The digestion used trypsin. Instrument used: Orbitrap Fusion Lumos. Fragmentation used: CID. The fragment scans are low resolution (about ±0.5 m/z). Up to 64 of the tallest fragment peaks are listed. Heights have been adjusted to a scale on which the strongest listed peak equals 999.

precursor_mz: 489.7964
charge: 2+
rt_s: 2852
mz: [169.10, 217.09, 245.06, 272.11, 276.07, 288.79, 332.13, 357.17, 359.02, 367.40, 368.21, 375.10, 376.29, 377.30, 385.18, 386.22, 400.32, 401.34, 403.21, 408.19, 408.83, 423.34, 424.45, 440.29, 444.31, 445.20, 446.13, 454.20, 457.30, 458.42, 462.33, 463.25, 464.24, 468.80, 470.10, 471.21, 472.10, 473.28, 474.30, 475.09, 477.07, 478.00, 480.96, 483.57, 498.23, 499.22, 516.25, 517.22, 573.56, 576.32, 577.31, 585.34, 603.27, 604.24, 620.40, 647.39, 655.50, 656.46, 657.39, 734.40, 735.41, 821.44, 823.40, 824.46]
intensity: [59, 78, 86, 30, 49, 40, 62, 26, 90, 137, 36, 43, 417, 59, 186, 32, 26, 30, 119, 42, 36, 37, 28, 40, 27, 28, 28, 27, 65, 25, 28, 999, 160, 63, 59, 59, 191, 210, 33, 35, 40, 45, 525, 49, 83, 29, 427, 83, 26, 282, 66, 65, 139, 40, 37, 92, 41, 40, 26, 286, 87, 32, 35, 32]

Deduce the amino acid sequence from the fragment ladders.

Taking the precursor at m/z 489.7964 with its charge of 2+, we get a neutral mass of 977.578 Da.

Beginning at water plus a proton (19.018), read the y ions from the C-terminus:
y1 376.29: +357.27 = K(+229.16)
y2 463.25: +86.96 = S
y3 576.32: +113.07 = L/I
y4 647.39: +71.07 = A
y5 734.40: +87.01 = S
Whole peptide (MH+) minus the last y ion: 244.19 = a gap (could be D + E, or F + P, or L/I + M, or M(+15.99) + P, in either order)

b series, read from the N-terminus, beginning at a proton (1.007):
b2 245.06: +244.05 = a gap (could be D + E, or F + P, or L/I + M, or M(+15.99) + P, in either order)
b3 332.13: +87.07 = S
b4 403.21: +71.08 = A
b5 516.25: +113.04 = L/I
b6 603.27: +87.02 = S
Whole peptide (MH+, less water) minus the last b ion: 357.30 = K(+229.16)

What the steps support is [gap 244.05]SALSK[TMT6plex]; they leave the rest open. I and L are not distinguished.

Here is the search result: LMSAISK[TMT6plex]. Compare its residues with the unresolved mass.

The gap of 244.05 is LM, calculated 244.125.
Peptide mass: 977.578 Da (calculated).

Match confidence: 0.98
Ions assigned: 217.09 a2, 245.06 b2, 332.13 b3, 376.29 y1, 377.30 y1 isotope, 385.18 b4-H2O, 386.22 b4-H2O isotope, 403.21 b4, 463.25 y2, 464.24 y2 isotope, 480.96 p-H2O++, 498.23 b5-H2O, 499.22 b5-H2O isotope, 516.25 b5, 517.22 b5 isotope, 576.32 y3, 577.31 y3 isotope, 585.34 b6-H2O, 603.27 b6, 604.24 b6 isotope, 647.39 y4, 734.40 y5, 735.41 y5 isotope